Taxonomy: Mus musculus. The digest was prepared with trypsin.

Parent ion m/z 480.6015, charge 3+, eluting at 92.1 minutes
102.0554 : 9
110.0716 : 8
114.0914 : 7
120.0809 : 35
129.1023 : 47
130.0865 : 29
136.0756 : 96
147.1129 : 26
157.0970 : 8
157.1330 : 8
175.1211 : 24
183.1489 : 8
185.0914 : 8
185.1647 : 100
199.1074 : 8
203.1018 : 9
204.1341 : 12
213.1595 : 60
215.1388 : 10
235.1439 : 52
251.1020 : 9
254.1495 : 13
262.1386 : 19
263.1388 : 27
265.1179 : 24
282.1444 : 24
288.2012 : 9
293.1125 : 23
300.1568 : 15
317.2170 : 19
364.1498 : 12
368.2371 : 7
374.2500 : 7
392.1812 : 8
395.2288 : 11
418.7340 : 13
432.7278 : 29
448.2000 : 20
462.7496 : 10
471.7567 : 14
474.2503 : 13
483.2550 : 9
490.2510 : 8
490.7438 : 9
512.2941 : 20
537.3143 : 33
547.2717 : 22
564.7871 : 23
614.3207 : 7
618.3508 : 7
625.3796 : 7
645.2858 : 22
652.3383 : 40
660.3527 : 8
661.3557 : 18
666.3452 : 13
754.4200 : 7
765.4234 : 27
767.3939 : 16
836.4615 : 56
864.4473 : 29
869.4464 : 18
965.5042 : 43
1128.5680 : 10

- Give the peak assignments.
  185.16 → a2
136.08 → imm(Y)
213.16 → b2
836.46 → y7
235.14 → internal-VY-CO
965.50 → y8
652.34 → y5
537.31 → y4
263.14 → internal-VY
765.42 → y6
265.12 → internal-YE-CO
175.12 → y1
564.79 → y9++
293.11 → internal-YE
300.16 → internal-ALD
418.73 → y7++
474.25 → y8-H2O++
364.15 → internal-YEA
1128.57 → y9
483.26 → y8++
102.06 → imm(E)
392.18 → internal-VYE
614.32 → y10++
374.25 → y3

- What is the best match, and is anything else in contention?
  VLVYEALDYAKR 0.99

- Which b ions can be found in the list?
  b2.

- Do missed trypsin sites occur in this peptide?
  Missed cleavages: 1; C-terminal to K11.